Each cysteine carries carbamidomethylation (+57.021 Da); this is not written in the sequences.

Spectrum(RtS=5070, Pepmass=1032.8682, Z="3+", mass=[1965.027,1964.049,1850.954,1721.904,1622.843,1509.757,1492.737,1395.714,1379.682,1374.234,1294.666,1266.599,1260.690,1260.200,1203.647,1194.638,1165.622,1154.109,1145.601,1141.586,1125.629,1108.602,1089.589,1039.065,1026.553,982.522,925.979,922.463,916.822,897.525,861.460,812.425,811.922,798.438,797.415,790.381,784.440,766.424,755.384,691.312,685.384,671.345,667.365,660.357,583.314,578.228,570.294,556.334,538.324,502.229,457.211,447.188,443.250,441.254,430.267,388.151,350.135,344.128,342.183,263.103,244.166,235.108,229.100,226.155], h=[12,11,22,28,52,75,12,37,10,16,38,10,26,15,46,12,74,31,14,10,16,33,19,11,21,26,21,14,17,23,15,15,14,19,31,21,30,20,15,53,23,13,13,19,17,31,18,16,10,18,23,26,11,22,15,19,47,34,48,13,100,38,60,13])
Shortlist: {"SFDPMIVETLLEVINTEGPTLHTESVPK": "confident, 99%"}
Molecular formula: C138H222N32O46S; Error: +2.9 ppm; Protein match: Glutathione reductase (gorA, A0A6L9JL96); Organism: Photorhabdus laumondii; Neutral mass: 3095.583 Da; Order not shown by the fragments: S1-F2, P19-L21, T23-E24, S25-V26, P27-K28
Peak labels:
y2-H2O: 226.155
internal PM: 229.100
b2: 235.108
y2: 244.166
internal FD: 263.103
internal PMI: 342.183
internal DPM: 344.128
b3: 350.135
y4: 430.267
internal PMIV: 441.254
internal IVET: 443.250
b4: 447.188
internal DPMI: 457.211
internal PMIVE: 570.294
b5: 578.228
y11²⁺: 583.314
y6: 660.357
internal PMIVET: 671.345
b6: 691.312
y14²⁺: 755.384
b7: 790.381
y7: 797.415
y15²⁺: 811.922
y15²⁺ iso1: 812.425
y16²⁺: 861.460
y17²⁺: 925.979
y18²⁺: 982.522
y19²⁺: 1039.065
y20²⁺: 1089.589
y10: 1108.602
y21-NH3²⁺: 1145.601
y21²⁺: 1154.109
y11: 1165.622
y22-H2O²⁺: 1194.638
y22²⁺: 1203.647
y12: 1294.666
y25²⁺: 1374.234
y13: 1395.714
y14-NH3: 1492.737
y14: 1509.757
y15: 1622.843
y16: 1721.904
y17: 1850.954
y18: 1964.049
y18 iso1: 1965.027

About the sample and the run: Sample origin: Photorhabdus laumondii. enzyme=trypsin. The measurements were made on Q Exactive.